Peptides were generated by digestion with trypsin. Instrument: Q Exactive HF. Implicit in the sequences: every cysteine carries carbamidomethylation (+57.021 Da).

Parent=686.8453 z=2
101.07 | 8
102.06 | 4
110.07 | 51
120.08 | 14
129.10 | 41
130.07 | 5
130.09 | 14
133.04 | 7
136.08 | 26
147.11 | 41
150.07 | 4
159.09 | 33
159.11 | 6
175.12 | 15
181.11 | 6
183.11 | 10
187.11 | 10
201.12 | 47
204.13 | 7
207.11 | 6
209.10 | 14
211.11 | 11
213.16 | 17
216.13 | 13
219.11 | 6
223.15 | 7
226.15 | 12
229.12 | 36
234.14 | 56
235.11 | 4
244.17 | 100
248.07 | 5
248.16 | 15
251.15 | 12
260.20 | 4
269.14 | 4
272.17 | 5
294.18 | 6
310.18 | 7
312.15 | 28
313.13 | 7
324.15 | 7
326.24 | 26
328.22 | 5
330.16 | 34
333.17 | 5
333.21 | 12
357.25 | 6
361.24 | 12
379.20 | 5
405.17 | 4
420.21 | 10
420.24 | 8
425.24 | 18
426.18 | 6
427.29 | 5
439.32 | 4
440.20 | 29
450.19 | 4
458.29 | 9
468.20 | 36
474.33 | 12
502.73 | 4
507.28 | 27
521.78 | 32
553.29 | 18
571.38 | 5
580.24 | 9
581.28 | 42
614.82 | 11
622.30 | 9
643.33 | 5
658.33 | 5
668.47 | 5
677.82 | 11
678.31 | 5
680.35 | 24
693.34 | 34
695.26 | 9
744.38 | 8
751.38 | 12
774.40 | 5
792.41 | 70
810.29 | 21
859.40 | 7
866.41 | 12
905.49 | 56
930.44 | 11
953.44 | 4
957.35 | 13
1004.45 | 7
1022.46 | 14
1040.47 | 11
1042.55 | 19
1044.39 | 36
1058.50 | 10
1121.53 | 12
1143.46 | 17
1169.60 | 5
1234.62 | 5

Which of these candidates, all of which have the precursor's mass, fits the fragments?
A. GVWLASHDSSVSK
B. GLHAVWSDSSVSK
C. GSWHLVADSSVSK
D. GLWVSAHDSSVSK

C, which is GSWHLVADSSVSK.

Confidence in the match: 99%
Ion assignments:
147.11  y1 +K
234.14  y2 +S
333.21  y3 +V
420.24  y4 +S
507.28  y5 +S
622.30  y6 +D
693.34  y7 +A
792.41  y8 +V
905.49  y9 +L
1042.55  y10 +H
521.78  y10++
614.82  y11++ +W
658.33  y12++ +S
468.20  b4
581.28  b5 +L
680.35  b6 +V
751.38  b7 +A
866.41  b8 +D
953.44  b9 +S
1040.47  b10 +S
129.10  y1-H2O
130.09  y1-NH3
216.13  y2-H2O
774.40  y8-H2O
313.13  b3-H2O
450.19  b4-H2O
1022.46  b10-H2O
1121.53  b11-H2O
440.20  a4
553.29  a5
159.11  internal SV-CO
187.11  internal SV
213.16  internal LV
223.15  internal HL-CO
251.15  internal HL
324.15  internal WH
110.07  Imm-H
159.09  Imm-W